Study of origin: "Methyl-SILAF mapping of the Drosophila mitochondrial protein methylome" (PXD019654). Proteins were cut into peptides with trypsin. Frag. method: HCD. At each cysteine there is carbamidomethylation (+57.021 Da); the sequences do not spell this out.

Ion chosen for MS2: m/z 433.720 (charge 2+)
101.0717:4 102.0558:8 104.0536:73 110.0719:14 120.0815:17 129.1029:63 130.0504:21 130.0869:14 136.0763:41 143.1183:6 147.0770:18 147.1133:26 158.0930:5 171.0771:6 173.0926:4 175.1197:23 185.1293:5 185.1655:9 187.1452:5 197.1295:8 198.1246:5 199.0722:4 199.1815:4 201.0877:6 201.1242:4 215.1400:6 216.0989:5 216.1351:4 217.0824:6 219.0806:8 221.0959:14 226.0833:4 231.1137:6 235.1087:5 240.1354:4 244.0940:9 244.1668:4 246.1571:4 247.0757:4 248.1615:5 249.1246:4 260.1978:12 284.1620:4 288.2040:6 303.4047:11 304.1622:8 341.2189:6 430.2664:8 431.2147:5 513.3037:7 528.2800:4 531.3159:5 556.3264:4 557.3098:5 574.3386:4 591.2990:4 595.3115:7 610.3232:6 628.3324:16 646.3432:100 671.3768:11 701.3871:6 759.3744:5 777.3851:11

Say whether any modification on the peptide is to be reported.
No, there is none to report.

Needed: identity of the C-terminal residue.
A (alanine).

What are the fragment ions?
[(104.0536, "Imm-M"), (198.1246, "b2-H2O"), (216.1351, "b2"), (221.0959, "y2"), (430.2664, "b4"), (431.2147, "int. TLTD"), (513.3037, "b5-H2O"), (531.3159, "b5"), (628.3324, "b6-H2O"), (646.3432, "b6"), (759.3744, "b7-H2O"), (777.3851, "b7")]

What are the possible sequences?
KSTLTDMA
Assignment confidence: secure

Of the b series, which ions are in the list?
b2, b4, b5, b6 and b7.

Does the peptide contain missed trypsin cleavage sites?
Missed cleavage count: 1; located after K1.

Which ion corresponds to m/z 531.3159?
m/z 531.3159, ion b5, the first 5 residues (KSTLT), charge 1+.